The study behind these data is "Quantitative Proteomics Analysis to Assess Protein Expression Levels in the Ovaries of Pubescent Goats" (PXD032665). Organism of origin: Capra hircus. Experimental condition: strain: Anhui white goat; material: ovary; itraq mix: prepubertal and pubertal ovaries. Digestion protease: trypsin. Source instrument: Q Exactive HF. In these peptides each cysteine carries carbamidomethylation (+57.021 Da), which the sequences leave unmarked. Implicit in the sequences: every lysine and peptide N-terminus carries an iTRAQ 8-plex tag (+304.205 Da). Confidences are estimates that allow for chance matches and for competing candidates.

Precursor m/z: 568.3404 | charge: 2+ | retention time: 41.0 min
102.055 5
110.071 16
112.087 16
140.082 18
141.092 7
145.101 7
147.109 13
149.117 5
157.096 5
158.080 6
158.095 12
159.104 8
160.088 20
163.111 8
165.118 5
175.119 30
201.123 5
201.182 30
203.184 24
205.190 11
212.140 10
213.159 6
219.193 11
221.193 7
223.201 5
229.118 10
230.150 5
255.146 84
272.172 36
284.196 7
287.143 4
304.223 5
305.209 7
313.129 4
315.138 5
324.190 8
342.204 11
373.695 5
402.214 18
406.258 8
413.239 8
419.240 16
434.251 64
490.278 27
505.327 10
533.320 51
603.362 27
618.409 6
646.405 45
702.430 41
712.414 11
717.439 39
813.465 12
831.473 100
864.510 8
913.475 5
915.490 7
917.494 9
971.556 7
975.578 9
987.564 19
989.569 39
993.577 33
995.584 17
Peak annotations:
y1 +R	175.119
y2 +P	272.172
y3 +F	419.240
y4 +A	490.278
y5 +L	603.362
y6 +V	702.430
b1 +E	434.251
b2 +V	533.320
b3 +L	646.405
b4 +A	717.439
b5 +F	864.510
y1-NH3	158.095
y2-NH3	255.146
y3-NH3	402.214
a1	406.258
a2	505.327
a3	618.409
int. VL	213.159
int. VLA	284.196
immonium E	102.055
immonium R-NH3	112.087
Best hit: EVLAFPR (very high)
Chemical formula: C46[13C]7H86N13[15N]O13; Explained intensity: 50%; Backbone bonds with an ion: 6 of 6; Precursor neutral mass: 1134.666 Da; Order taken from the database: none